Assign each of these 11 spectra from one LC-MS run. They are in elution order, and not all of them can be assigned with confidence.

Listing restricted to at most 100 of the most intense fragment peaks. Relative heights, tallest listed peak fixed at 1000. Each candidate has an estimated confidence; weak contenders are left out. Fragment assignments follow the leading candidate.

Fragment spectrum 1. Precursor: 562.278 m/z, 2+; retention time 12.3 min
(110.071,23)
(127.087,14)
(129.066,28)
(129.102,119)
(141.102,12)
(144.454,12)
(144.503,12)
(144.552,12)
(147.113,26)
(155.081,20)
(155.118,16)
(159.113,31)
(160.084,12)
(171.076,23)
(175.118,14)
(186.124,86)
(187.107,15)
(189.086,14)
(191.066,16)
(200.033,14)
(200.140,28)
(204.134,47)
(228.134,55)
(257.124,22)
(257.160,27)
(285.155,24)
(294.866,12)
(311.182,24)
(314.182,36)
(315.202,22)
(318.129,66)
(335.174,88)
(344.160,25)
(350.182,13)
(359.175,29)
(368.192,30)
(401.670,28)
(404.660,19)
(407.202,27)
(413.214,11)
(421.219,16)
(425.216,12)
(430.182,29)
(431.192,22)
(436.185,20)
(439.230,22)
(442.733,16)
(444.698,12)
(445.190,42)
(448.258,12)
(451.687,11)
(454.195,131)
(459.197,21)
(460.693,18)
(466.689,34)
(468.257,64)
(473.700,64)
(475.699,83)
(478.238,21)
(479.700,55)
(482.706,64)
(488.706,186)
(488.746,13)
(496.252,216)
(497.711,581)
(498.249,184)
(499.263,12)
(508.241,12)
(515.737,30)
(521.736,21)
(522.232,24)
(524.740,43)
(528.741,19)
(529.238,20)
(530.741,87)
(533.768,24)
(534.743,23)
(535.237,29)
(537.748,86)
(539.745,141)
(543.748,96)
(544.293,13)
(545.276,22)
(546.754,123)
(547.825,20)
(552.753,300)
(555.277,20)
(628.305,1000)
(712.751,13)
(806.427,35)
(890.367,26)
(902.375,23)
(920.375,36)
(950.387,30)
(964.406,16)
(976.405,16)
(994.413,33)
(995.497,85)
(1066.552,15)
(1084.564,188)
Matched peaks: no ion series assigned
Potential peptides: not identified

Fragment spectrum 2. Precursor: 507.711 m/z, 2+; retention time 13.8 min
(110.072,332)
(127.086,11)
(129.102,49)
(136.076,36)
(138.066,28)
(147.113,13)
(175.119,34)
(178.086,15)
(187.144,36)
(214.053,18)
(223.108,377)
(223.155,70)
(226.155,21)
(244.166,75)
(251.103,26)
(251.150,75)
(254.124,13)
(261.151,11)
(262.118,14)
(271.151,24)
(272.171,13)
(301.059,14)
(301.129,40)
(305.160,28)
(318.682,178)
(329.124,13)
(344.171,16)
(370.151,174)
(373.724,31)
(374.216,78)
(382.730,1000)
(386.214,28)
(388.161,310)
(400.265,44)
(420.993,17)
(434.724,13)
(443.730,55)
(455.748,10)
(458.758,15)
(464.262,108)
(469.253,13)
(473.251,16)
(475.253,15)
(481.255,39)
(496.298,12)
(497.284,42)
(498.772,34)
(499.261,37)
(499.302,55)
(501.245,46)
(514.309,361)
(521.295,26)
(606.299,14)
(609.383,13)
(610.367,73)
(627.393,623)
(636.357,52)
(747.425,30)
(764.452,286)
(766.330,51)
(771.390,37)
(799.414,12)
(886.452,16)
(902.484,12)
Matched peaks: 766.330 -> y6, 136.076 -> immonium Y, 175.119 -> y1, 386.214 -> y3, 606.299 -> y5, 272.171 -> y2
Potential peptides:
- TM[+15.9949]C[+57.0215]GYNPR 90%
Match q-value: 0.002
Likely interfering peptide: SYHLNRPK (2+), giving 147.113 -> y1, 244.166 -> y2, 251.103 -> b2, 388.161 -> b3, 400.265 -> y3, 501.245 -> b4, 514.309 -> y4, 627.393 -> y5, 764.452 -> y6, 771.390 -> b6

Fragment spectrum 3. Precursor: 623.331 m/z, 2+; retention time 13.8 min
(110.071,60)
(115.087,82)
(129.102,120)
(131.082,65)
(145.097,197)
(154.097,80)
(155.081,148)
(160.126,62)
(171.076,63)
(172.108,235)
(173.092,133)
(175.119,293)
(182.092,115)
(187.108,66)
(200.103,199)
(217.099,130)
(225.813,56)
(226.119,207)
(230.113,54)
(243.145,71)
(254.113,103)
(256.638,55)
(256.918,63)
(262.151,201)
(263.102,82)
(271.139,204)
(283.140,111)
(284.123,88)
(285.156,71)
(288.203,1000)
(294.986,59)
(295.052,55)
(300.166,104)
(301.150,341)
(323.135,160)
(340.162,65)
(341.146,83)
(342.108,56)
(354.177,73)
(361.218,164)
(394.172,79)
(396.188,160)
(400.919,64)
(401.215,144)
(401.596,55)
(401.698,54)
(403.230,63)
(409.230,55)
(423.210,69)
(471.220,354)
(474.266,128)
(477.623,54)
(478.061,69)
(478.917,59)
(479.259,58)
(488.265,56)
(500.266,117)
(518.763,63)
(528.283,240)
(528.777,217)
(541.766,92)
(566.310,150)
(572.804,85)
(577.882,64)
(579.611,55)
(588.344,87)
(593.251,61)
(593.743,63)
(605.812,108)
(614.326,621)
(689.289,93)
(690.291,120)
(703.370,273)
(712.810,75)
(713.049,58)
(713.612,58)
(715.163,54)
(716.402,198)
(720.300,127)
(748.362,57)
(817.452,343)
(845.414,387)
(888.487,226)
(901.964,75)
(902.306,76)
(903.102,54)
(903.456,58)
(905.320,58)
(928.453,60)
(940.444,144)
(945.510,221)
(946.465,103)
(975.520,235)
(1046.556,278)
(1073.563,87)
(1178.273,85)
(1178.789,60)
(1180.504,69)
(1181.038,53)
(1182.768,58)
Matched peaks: 288.203 -> y2, 614.326 -> precursor-H2O 2+, 471.220 -> b9-NH3 2+, 817.452 -> y6, 301.150 -> int. AASA, 175.119 -> y1, 1046.556 -> y9, 172.108 -> a2, 975.520 -> y8, 888.487 -> y7, 271.139 -> b3, 200.103 -> b2, 716.402 -> y5, 940.444 -> b9-H2O, 474.266 -> y4, 182.092 -> b2-H2O, 254.113 -> b3-NH3, 341.146 -> b4-NH3, 243.145 -> a3, 340.162 -> b4-H2O, 403.230 -> y3, 479.259 -> y8-H2O 2+, 488.265 -> y8 2+, 409.230 -> y6 2+, 230.113 -> int. AAS
Potential peptides:
- QAASATK[+114.0429]ADIR 99%
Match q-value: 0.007

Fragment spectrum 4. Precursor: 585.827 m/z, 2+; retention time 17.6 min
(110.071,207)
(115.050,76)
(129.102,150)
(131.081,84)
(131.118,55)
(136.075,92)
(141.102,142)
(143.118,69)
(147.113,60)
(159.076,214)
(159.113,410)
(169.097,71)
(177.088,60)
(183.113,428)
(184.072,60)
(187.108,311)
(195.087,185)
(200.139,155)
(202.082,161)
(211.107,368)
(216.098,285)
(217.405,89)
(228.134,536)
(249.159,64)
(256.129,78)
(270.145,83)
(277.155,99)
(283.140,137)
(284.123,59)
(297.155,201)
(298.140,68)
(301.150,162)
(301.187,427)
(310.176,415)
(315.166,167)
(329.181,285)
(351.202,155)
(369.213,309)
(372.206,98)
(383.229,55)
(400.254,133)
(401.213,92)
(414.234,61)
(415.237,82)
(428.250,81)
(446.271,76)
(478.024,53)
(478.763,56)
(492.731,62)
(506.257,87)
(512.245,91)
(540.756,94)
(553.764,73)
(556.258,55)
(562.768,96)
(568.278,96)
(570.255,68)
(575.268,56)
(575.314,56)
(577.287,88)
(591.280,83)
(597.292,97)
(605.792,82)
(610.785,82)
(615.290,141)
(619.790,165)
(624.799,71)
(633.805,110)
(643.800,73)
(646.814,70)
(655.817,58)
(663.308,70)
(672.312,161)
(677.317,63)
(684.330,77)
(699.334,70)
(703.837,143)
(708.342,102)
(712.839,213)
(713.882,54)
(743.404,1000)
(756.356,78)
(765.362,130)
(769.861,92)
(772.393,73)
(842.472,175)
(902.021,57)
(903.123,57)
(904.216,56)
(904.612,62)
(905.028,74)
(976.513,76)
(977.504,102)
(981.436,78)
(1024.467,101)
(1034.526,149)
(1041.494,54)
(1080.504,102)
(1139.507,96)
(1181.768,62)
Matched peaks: 743.404 -> y6, 301.187 -> a4, 329.181 -> b4, 216.098 -> b3, 159.076 -> b2, 842.472 -> y7, 315.166 -> y5-NH3 2+, 129.102 -> y1-H2O, 400.254 -> a5, 372.206 -> y6 2+, 131.081 -> a2, 428.250 -> b5, 446.271 -> y3, 147.113 -> y1, 575.314 -> y4
Potential peptides:
- TGGIVPAEGK[+114.0429]K 99%
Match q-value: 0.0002

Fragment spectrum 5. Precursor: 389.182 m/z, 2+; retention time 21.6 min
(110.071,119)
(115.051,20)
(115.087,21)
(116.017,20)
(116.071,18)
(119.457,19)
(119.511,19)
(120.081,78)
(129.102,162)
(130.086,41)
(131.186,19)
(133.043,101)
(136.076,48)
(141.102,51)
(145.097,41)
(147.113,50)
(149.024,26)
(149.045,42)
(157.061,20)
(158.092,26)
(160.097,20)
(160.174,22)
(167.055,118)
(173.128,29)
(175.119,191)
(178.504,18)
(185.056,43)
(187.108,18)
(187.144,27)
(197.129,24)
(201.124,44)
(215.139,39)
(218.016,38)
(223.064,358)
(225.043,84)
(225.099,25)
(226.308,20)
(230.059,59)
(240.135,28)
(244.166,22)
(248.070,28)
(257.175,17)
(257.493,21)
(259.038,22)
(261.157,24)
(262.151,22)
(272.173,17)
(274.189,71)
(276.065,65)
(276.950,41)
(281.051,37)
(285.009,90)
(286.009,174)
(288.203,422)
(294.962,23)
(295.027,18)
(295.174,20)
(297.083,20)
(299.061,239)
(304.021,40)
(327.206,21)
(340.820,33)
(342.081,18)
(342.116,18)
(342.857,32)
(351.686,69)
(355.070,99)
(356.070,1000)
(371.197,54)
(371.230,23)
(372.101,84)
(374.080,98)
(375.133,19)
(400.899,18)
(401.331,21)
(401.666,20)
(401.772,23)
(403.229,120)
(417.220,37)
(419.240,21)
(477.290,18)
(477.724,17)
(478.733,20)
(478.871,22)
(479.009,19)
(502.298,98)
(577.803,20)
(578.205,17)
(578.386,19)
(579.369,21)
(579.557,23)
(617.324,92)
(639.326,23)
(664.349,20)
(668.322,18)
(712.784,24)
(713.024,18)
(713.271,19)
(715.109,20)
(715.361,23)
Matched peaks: no ion series assigned
Potential peptides: unassigned

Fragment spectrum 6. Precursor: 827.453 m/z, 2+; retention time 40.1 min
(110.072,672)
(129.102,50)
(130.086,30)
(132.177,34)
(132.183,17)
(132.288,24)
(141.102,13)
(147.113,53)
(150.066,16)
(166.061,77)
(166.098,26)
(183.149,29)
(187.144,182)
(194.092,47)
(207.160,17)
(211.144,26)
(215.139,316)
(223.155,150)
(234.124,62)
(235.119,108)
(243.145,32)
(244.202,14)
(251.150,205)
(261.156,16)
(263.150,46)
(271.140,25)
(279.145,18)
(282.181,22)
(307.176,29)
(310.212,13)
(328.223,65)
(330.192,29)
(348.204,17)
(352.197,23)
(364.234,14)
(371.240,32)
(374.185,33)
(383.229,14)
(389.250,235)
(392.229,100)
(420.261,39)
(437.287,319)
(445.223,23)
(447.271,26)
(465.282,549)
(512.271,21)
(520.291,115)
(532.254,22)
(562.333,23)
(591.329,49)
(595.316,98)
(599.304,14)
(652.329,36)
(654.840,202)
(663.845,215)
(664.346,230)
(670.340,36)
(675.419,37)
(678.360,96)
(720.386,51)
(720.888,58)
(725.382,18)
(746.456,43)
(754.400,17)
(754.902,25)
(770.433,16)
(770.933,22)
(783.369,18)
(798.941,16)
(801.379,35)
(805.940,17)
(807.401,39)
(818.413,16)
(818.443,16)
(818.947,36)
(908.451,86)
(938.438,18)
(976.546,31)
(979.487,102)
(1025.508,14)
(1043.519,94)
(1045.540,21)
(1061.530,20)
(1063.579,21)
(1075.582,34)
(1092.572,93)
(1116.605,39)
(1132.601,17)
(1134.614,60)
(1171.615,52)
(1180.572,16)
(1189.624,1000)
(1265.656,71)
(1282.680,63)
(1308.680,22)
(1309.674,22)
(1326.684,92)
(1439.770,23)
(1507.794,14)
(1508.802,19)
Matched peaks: 1189.624 -> y10, 110.072 -> immonium H, 465.282 -> b4, 437.287 -> a4, 215.139 -> b2, 389.250 -> y2, 664.346 -> y11 2+ isotope, 663.845 -> y11 2+, 251.150 -> int. IH, 654.840 -> y11-H2O 2+, 187.144 -> a2, 223.155 -> int. IH-CO, 520.291 -> y3, 235.119 -> int. HP, 979.487 -> y8, 595.316 -> y10 2+, 678.360 -> y5, 1092.572 -> y9, 1326.684 -> y11, 908.451 -> y7, 1265.656 -> b12, 328.223 -> b3, 1134.614 -> b11, 720.888 -> y12 2+ isotope, 147.113 -> y1, 1171.615 -> y10-H2O, 720.386 -> y12 2+, 129.102 -> y1-H2O, 591.329 -> y4, 746.456 -> b7, 1116.605 -> b11-H2O, 807.401 -> y6, 675.419 -> b6, 818.947 -> precursor-NH3 2+, 374.185 -> int. MK[+114.0429], 371.240 -> y2-H2O, 976.546 -> b9, 130.086 -> y1-NH3, 183.149 -> int. PL-CO, 447.271 -> b4-H2O, 211.144 -> int. PL, 754.902 -> b13 2+ isotope, 1439.770 -> y12, 445.223 -> int. AMK[+114.0429], 562.333 -> b5, 1309.674 -> y11-H2O isotope, 282.181 -> int. PLA, 532.254 -> int. SAMK[+114.0429], 1308.680 -> y11-H2O, 512.271 -> int. PLATE, 1063.579 -> b10, 1508.802 -> b13 isotope, 348.204 -> int. IHP, 754.400 -> b13 2+, 818.443 -> precursor-H2O 2+, 599.304 -> int. PLATES, 1507.794 -> b13, 364.234 -> int. IIH, 383.229 -> int. PLAT, 310.212 -> b3-H2O
Potential peptides:
- TIIHPLATESAMK[+114.0429]K 99%
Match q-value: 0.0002

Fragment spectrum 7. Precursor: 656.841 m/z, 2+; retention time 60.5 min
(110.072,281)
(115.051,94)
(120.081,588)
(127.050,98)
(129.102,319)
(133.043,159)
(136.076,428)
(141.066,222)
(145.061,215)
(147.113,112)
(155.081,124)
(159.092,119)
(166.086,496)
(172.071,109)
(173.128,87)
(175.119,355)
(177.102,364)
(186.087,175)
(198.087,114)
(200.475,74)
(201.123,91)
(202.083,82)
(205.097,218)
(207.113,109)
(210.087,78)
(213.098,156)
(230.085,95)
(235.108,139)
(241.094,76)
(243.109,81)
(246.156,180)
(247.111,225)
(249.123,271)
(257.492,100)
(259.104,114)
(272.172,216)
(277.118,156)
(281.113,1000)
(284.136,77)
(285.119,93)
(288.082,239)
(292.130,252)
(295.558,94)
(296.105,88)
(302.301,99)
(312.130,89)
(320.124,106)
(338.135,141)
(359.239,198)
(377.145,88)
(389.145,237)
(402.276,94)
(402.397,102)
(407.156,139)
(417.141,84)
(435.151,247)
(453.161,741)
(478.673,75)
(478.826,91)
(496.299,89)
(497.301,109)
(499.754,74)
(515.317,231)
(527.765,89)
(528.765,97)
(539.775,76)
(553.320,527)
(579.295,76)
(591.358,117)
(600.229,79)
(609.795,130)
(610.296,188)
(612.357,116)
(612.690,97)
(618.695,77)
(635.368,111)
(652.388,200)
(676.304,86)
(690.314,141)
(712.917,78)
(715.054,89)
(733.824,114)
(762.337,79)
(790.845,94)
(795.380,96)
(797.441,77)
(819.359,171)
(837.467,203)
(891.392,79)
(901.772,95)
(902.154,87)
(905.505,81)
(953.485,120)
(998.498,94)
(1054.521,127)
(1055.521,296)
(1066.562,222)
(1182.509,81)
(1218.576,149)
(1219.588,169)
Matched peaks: 120.081 -> immonium F, 136.076 -> immonium Y, 175.119 -> y1, 247.111 -> b2, 1066.562 -> y7, 272.172 -> y2, 953.485 -> y6
Potential peptides:
- VM[+15.9949]IEK[+114.0429]FYPR 90%
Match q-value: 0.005
Likely interfering peptide: GGAGSGGGSC[+57.0215]YGC[+57.0215]GQVGHLAR (3+), giving 115.051 -> b2, 186.087 -> b3, 243.109 -> b4, 246.156 -> y2, 359.239 -> y3, 496.299 -> y4, 553.320 -> y5, 652.388 -> y6, 837.467 -> y8, 1054.521 -> y10

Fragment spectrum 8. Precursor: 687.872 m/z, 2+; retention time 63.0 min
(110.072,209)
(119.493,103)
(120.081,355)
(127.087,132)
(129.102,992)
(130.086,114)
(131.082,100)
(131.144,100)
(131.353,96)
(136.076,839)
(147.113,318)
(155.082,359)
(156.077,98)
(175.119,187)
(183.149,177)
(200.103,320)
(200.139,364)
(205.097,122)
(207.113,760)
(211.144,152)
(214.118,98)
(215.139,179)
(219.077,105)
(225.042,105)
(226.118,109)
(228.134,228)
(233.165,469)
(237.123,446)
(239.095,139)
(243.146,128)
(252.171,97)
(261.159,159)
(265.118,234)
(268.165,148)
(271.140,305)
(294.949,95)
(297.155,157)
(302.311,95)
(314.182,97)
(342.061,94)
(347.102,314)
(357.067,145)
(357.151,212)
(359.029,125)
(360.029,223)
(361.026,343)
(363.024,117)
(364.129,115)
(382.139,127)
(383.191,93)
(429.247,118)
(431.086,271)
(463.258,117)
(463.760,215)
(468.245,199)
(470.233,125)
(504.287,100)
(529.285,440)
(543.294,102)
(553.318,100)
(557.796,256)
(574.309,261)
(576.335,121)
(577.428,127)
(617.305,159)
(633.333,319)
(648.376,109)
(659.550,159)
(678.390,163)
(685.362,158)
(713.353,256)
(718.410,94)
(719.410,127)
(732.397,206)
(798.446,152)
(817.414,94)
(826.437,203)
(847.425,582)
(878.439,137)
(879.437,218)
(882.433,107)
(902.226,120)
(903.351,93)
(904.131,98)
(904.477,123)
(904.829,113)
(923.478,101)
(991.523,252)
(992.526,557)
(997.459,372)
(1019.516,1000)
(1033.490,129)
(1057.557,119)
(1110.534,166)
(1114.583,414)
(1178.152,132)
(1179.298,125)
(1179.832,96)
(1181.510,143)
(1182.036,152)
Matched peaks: 847.425 -> y6, 233.165 -> a2, 529.285 -> y8 2+, 1114.583 -> y9, 120.081 -> immonium F, 633.333 -> y4, 557.796 -> y9 2+, 732.397 -> y5, 175.119 -> y1, 261.159 -> b2, 243.146 -> b2-H2O, 1057.557 -> y8, 504.287 -> y3
Potential peptides:
- LFGPIDVEK[+114.0429]SR 90%
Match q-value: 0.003

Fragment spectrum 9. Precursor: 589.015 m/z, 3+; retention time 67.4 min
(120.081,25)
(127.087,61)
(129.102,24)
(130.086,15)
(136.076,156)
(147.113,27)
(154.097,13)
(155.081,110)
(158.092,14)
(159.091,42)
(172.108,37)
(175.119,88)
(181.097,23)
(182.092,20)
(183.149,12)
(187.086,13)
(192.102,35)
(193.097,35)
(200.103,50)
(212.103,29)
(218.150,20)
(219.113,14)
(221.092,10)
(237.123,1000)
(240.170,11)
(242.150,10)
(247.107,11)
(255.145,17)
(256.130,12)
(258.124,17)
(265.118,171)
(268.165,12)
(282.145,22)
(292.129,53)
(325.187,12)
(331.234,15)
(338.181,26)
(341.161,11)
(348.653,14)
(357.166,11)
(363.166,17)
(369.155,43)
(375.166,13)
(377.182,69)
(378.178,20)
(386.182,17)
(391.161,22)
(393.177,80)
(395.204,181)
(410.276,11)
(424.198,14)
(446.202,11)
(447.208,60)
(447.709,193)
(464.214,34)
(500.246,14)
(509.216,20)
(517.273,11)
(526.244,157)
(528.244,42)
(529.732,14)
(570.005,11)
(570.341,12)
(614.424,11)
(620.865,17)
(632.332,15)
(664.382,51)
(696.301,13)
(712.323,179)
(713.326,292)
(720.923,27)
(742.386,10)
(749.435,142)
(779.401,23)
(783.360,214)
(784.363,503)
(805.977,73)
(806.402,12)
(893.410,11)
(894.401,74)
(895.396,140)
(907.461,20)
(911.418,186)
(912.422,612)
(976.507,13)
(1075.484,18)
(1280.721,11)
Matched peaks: no ion series assigned
Potential peptides: no reliable match
A peptide near this m/z would explain some peaks: TYQAWMGYR (2+), giving 175.119 -> y1, 265.118 -> b2, 338.181 -> y2, 393.177 -> b3, 395.204 -> y3, 464.214 -> b4, 526.244 -> y4, 712.323 -> y5, 783.360 -> y6, 911.418 -> y7

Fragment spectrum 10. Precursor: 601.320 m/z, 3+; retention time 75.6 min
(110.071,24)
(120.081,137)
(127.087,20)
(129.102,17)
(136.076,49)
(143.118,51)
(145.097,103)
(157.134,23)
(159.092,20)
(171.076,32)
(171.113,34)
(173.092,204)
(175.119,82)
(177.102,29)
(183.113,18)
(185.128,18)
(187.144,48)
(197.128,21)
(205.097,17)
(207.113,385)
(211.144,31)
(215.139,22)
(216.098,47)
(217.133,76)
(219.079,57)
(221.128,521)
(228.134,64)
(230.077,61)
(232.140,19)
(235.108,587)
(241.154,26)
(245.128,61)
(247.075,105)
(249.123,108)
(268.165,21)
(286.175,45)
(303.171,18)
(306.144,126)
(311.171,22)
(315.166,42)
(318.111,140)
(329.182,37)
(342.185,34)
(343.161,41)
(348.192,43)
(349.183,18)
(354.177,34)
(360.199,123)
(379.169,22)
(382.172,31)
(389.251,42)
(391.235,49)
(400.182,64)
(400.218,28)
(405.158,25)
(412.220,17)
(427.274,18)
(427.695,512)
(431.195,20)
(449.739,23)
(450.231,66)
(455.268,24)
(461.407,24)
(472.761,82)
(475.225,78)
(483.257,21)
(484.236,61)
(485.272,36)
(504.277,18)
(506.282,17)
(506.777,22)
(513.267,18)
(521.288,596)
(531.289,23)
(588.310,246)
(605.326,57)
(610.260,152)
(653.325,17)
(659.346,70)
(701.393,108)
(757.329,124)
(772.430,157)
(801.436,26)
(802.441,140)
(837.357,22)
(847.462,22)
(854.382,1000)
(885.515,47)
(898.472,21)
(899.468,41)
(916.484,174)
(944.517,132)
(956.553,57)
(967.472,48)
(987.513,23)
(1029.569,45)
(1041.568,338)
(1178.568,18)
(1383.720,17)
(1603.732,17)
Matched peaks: 521.288 -> y8 2+, 221.128 -> a2, 1041.568 -> y8, 120.081 -> immonium F, 944.517 -> y7, 306.144 -> b3, 249.123 -> b2, 472.761 -> y7 2+, 175.119 -> y1, 228.134 -> int. GIG, 230.077 -> int. GGD, 605.326 -> y5, 389.251 -> y3, 343.161 -> int. IGGD, 847.462 -> y6, 504.277 -> y4, 653.325 -> int. PPK[+114.0429]TD, 1383.720 -> y12
Potential peptides:
- TFGIGGDLPPK[+114.0429]TDLTR 99%
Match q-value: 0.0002

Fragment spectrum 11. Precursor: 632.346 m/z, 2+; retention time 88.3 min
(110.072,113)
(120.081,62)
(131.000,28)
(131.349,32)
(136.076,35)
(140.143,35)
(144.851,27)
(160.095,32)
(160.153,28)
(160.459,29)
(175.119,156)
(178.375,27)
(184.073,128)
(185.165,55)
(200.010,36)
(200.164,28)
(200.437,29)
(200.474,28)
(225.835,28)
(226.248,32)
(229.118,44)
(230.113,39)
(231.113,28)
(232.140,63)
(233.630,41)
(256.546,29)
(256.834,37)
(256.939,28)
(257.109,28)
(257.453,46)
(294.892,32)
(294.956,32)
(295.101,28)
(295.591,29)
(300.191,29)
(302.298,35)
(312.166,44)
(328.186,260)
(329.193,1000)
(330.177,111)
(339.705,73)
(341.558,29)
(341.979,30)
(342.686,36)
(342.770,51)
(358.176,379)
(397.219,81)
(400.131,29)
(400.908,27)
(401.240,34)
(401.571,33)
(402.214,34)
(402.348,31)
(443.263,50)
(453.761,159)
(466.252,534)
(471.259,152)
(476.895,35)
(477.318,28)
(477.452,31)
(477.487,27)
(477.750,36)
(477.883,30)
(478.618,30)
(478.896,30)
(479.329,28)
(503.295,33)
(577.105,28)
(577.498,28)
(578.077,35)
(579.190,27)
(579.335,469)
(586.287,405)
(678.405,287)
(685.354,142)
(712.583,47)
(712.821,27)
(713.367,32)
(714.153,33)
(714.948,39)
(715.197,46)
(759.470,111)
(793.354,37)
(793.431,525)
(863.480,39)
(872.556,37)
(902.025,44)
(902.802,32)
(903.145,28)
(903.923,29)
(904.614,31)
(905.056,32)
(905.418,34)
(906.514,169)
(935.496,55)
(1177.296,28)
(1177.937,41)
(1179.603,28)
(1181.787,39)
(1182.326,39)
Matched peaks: 329.193 -> y3, 466.252 -> y4, 793.431 -> y7, 579.335 -> y5, 586.287 -> b5, 358.176 -> b3, 678.405 -> y6, 328.186 -> int. VLD, 906.514 -> y8, 453.761 -> y8 2+, 175.119 -> y1, 471.259 -> b4, 685.354 -> b6, 110.072 -> immonium H, 330.177 -> a3, 397.219 -> y7 2+, 339.705 -> y6 2+, 232.140 -> y2, 120.081 -> immonium F, 935.496 -> b8, 443.263 -> a4, 229.118 -> int. LD, 312.166 -> y3-NH3, 503.295 -> y9 2+, 231.113 -> a2
Potential peptides:
- [-17.0265]-QFVLDVLHPGR 99%
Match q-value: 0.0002

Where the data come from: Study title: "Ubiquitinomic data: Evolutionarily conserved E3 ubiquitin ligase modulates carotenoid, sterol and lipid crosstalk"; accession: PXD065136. The sample derives from Phaffia rhodozyma. Experimental condition: strain: CBS 6938; genotype: wild type; material: cells; time: 12 h culture; extract: K-ε-GG ubiquitin remnant peptide enrichment. The peptides come from proteins digested with trypsin. Instrument and fragmentation method: Q Exactive HF-X, HCD.